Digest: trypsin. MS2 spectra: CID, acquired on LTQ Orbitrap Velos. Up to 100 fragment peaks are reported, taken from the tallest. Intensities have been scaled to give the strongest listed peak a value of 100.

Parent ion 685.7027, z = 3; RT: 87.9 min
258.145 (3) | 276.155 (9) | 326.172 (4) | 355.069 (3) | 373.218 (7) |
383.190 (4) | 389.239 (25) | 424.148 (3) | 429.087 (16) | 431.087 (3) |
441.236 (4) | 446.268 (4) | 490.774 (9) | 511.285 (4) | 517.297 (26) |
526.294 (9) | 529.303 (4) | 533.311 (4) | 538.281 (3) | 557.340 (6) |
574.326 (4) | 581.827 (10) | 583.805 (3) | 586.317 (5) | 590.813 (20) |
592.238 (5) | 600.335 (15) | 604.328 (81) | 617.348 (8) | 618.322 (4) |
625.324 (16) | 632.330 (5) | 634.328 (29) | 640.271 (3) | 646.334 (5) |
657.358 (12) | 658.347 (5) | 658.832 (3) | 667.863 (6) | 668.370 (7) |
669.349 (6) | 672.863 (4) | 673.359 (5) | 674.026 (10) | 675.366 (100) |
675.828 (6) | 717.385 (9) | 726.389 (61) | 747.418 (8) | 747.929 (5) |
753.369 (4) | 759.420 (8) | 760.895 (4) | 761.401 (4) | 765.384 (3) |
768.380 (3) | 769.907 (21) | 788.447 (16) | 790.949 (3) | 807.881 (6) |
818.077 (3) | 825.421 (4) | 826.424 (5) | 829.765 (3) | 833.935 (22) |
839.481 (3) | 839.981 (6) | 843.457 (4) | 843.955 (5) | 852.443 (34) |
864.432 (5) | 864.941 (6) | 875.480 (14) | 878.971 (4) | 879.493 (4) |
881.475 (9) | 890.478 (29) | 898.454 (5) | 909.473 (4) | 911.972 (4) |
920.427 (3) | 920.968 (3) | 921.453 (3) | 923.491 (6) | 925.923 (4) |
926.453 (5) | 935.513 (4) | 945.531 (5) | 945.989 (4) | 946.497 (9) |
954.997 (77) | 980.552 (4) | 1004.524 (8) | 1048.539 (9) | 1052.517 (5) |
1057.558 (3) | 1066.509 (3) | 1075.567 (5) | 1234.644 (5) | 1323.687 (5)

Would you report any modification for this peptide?
None.

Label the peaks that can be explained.
675.37 [y6], 604.33 [y5], 955.00 [b18 2+], 726.39 [b14 2+], 634.33 [b12 2+], 890.48 [b17 2+], 517.30 [y4], 389.24 [y3], 833.94 [b16 2+], 769.91 [b15 2+], 590.81 [b11 2+], 625.32 [b12-H2O 2+], 788.45 [y7], 875.48 [y8], 657.36 [y6-H2O], 490.77 [b9 2+], 881.48 [b8], 717.39 [b14-H2O 2+], 276.16 [y2], 526.29 [b10 2+], 1004.52 [y9], 1075.57 [y10], 658.35 [y6-NH3], 586.32 [y5-H2O], 825.42 [b16-NH3 2+], 761.40 [b15-H2O 2+ iso1], 945.99 [b18-H2O 2+], 441.24 [b8 2+], 760.90 [b15-H2O 2+], 326.17 [int(PEV)], 1057.56 [y10-H2O], 538.28 [y10 2+], 258.15 [y2-H2O], 768.38 [b7]

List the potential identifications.
  KPEVDAQLVAESIASQLEK [98%]

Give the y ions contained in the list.
y2, y3, y4, y5, y6, y7, y8, y9 and y10.

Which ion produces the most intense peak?
Peak at m/z 675.366, assigned y6: the last 6 residues (ASQLEK), charge 1+.

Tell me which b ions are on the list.
b7, b8, b9, b10, b11, b12, b14, b15, b16, b17 and b18.